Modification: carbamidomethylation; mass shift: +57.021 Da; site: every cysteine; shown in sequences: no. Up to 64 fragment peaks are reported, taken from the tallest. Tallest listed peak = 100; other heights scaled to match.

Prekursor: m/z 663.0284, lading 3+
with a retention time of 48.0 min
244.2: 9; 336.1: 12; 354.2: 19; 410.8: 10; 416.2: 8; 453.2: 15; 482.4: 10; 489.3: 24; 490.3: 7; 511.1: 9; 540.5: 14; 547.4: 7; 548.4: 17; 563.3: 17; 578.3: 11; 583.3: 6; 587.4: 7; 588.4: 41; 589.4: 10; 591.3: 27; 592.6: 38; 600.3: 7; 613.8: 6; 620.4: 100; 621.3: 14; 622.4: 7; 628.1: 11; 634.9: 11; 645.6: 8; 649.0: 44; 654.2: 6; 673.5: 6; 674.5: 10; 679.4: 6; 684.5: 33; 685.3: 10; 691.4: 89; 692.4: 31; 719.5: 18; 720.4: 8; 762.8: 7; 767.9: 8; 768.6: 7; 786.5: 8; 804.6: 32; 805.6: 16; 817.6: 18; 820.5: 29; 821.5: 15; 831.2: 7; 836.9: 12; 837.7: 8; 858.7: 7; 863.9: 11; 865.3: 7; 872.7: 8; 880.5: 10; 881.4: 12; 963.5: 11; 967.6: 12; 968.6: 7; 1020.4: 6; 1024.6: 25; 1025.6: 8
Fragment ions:
- 244.2: y2
- 336.1: b3-H2O
- 354.2: b3
- 416.2: y4
- 453.2: b4
- 482.4: b9++
- 511.1: b10++
- 563.3: y5
- 591.3: y17+++
- 592.6: b11++
- 620.4: y6
- 621.3: y6 M+1
- 649.0: b12++
- 673.5: y7-H2O
- 684.5: b13++
- 691.4: y7
- 692.4: y7 M+1
- 767.9: y15++
- 804.6: y8
- 805.6: y8 M+1
- 817.6: y16++
- 836.9: b16++
- 872.7: b17++
- 963.5: b9
- 967.6: y9
- 968.6: y9 M+1
- 1024.6: y10
- 1025.6: y10 M+1
Suggested sequence: SEHVSKPVVGYIAGFTAPK - 0.99
Molecular formula: C92H143N23O26
Monoisotopic mass: 1986.0575 Da
Precursor error: +3.0 ppm
Explained intensity: 62%
Cleavages seen: 12 of 18
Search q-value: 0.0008
Protein match: Succinate--CoA ligase [ADP-forming] subunit alpha (sucD, U1EX27)
Location: 227-245
Taxon: Cutibacterium granulosum
Peptide ends: one end was not made by the enzyme

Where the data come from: The sample derives from Cutibacterium granulosum DSM 20700. The digest was prepared with trypsin. The measurements used Orbitrap Fusion Lumos as the mass spectrometer and CID for fragmentation. The fragment scans are low resolution (about ±0.5 m/z).